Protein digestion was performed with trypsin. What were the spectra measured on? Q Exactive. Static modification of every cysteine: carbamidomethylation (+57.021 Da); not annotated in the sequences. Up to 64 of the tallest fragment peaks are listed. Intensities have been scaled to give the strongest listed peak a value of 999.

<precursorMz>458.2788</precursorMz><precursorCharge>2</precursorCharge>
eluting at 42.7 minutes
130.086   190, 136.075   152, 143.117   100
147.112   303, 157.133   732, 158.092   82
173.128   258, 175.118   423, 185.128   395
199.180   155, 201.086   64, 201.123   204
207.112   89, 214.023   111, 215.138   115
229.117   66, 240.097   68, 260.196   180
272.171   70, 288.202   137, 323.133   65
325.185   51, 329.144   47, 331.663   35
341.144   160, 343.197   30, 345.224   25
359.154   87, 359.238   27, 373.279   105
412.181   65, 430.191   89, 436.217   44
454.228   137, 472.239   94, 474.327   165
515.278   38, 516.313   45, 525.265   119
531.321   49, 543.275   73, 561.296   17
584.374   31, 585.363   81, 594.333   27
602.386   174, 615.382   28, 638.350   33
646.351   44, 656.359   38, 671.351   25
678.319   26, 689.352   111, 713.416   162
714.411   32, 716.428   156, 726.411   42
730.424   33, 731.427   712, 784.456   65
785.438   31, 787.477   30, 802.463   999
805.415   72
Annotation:
147.112  y1 +K
260.196  y2 +L
373.279  y3 +L
474.327  y4 +T
602.386  y5 +Q
731.427  y6 +E
802.463  y7 +A
185.128  b2 +LA
543.275  b5 +EQT
656.359  b6 +L
130.086  y1-NH3
584.374  y5-H2O
585.363  y5-NH3
713.416  y6-H2O
784.456  y7-H2O
785.438  y7-NH3
525.265  b5-H2O
638.350  b6-H2O
157.133  a2
515.278  a5
201.086  internal AE
215.138  internal TL
325.185  internal QTL-H2O
329.144  internal AEQ
341.144  internal EQT-H2O
343.197  internal QTL
359.154  internal EQT
430.191  internal AEQT
472.239  internal EQTL
Best match: LAEQTLLK
Match probability: 99%
Calculated monoisotopic mass: 914.5437 Da | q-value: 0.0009 | Measured neutral mass: 914.543 Da | Order not shown by the fragments: none